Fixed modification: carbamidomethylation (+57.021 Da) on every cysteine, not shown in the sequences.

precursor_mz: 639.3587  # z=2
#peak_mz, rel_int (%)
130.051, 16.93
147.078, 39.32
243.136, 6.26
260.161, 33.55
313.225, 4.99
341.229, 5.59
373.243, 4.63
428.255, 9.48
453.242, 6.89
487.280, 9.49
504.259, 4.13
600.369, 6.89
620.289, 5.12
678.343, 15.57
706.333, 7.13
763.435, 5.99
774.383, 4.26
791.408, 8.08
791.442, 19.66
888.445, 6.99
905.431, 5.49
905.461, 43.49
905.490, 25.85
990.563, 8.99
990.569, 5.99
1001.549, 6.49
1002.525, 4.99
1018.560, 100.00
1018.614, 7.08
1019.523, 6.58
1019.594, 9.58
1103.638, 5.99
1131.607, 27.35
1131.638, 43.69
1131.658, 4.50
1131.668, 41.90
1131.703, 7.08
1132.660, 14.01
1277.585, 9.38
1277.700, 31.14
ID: AKIDSYINILQ (0.99)
Modifications: none | Monoisotopic mass: 1276.7027 Da | Precursor error: +0.1 ppm | Explained intensity: 62% | Organism: Fasciola hepatica
Peak labels:
130.051 y1-NH3
147.078 y1
243.136 y2-NH3
260.161 y2
313.225 b3
373.243 y3
428.255 b4
453.242 b8²⁺
487.280 y4
600.369 y5
678.343 b6
763.435 y6
791.442 b7
888.445 b8-NH3
905.461 b8
990.563 a9
1001.549 b9-NH3
1018.560 b9
1131.638 b10

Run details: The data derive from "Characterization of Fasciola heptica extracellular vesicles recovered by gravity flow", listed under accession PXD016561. Biological source: Fasciola hepatica. Experimental condition: material: extracellular vesicles from excretory-secretory products; time: adult stage, 5 h culture; extract: gravity flow dialysis isolation. Protease for the digest: trypsin.